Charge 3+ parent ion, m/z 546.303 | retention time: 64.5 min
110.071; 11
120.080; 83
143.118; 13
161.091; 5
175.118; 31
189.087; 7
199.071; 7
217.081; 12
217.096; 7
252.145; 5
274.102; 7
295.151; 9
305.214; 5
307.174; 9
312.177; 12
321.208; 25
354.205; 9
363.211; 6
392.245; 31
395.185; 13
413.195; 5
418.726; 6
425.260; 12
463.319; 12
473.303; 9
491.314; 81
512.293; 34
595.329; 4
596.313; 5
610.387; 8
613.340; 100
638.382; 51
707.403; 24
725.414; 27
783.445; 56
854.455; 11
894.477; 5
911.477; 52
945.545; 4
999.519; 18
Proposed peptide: [TMTpro]-SVFSEGITSLHR 99%
PTMs: a TMTpro tag on the N-terminus; Monoisotopic mass: 1635.8905 Da; Explained intensity: 89%; Bonds covered: 11 of 11; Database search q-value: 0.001; Source protein: Formin-1 (FMN1, Q68DA7); Residues: 1148-1159; Species: Homo sapiens; Measured neutral mass: 1635.887 Da; Order not shown by the fragments: none
Fragment ions:
| m/z | ion |
|---|---|
| 175.118 | y_1 |
| 312.177 | y_2 |
| 425.260 | y_3 |
| 512.293 | y_4 |
| 613.340 | y_5 |
| 307.174 | y_5^2 |
| 783.445 | y_7 |
| 999.519 | y_9 |
| 392.245 | b_1 |
| 491.314 | b_2 |
| 638.382 | b_3 |
| 725.414 | b_4 |
| 854.455 | b_5 |
| 911.477 | b_6 |
| 295.151 | y_2-NH3 |
| 595.329 | y_5-H2O |
| 596.313 | y_5-NH3 |
| 894.477 | y_8-H2O |
| 473.303 | b_2-H2O |
| 707.403 | b_4-H2O |
| 463.319 | a_2 |
| 610.387 | a_3 |
| 161.091 | int(TS-CO) |
| 189.087 | int(TS) |
| 199.071 | int(SE-H2O) |
| 217.081 | int(SE) |
| 274.102 | int(SEG) |
| 110.071 | H immonium |
| 120.080 | F immonium |
| 305.214 | tag ion |

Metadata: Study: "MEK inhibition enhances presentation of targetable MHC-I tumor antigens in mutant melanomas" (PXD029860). The specimen is from Homo sapiens. Sample conditions: strain: SK-MEL-28; material: melanoma cells. The protein sample was treated with trypsin for digestion. Fragmentation by HCD; spectra measured on Orbitrap Exploris 480.